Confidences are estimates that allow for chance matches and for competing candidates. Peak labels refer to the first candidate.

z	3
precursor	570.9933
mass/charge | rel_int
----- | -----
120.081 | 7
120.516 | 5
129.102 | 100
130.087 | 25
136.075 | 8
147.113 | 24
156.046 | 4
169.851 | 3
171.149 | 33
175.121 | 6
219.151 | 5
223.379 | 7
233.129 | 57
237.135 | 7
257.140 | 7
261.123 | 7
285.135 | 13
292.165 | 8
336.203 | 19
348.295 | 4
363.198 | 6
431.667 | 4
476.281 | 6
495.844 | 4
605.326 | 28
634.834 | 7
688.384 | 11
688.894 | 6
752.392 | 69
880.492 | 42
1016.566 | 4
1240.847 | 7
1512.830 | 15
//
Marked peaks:
m/z 147.113: y1
m/z 688.384: y12 2+
m/z 1512.830: y13
m/z 336.203: b3
m/z 129.102: y1-H2O
m/z 130.087: y1-NH3
m/z 171.149: a2
m/z 120.081: F immonium
Interpretation: VVHFVLNNDRLTGVK
Reliability: high
Modifications: none
Elemental formula: C77H127N23O21
Monoisotopic mass: 1709.9577 Da
Mass error: +0.2 ppm
Bond coverage: 3 of 14
Precursor neutral mass: 1709.958 Da

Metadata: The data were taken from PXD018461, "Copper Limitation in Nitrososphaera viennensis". Organism of origin: Nitrososphaera viennensis EN76. Conditions of this sample: strain: EN76; material: cells; treatment: copper limitation (TETA chelator); time: 13 days; extract: TRIzol protein extract. enzyme=trypsin. The instrument used was Q Exactive Plus. These are deconvoluted peaks, so an ion of higher charge, the precursor included, can appear at its 1+ m/z.